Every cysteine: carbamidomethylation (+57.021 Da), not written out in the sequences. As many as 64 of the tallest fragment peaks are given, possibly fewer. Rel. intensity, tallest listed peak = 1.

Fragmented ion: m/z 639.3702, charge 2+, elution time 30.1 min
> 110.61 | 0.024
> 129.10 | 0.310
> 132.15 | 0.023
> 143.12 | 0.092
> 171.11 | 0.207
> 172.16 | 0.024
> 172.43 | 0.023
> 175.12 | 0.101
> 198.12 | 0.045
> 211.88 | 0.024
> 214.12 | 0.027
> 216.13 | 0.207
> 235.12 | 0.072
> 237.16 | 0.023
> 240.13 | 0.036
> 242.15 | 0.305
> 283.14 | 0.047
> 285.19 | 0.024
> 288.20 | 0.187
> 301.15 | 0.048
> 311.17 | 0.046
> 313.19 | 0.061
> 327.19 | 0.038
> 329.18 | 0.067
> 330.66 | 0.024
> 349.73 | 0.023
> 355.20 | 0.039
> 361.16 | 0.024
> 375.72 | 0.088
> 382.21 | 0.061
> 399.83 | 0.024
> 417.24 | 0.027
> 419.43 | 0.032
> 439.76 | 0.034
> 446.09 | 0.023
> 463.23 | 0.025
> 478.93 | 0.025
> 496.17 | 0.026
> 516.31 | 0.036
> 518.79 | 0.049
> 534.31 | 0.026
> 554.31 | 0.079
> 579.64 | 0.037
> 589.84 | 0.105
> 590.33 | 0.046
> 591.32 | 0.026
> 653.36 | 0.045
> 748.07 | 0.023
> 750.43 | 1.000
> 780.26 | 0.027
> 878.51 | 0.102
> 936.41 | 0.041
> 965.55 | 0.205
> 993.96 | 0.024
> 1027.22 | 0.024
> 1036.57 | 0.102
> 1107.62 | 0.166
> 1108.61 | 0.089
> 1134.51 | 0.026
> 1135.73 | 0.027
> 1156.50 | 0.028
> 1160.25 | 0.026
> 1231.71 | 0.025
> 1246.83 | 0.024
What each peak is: y6 at 750.43, b3 at 242.15, SK internal at 216.13, b2 at 171.11, y8 at 965.55, y2 at 288.20, y10 at 1107.62, y11++ at 589.84, y7 at 878.51, y1 at 175.12, a2 at 143.12, y6++ at 375.72, y10++ at 554.31, PH internal at 235.12, b4 at 313.19, b5-H2O at 382.21, y9++ at 518.79, AAAS internal at 301.15, SK-H2O internal at 198.12, y5 at 653.36, y4 at 516.31, y7++ at 439.76, y3 at 417.24, AAA internal at 214.12, PHVE internal at 463.23, a4 at 285.19
Rank 1: VAAASKPHVEIR
Estimated probability: 99%
PTMs: none; Calculated mass: 1276.7252 Da; Matched intensity: 69%; Protein match: Cellular retinoic acid-binding protein 1 (CRABP1, P29762); Protein positions: 34-45; Organism: Homo sapiens; Measured neutral mass: 1276.726 Da; Residues the ladder does not order: none

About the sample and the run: Sample source (organism): Homo sapiens. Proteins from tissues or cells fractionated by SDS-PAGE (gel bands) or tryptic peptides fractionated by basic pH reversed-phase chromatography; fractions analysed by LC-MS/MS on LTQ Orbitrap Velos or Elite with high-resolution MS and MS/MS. Fragmentation technique: HCD.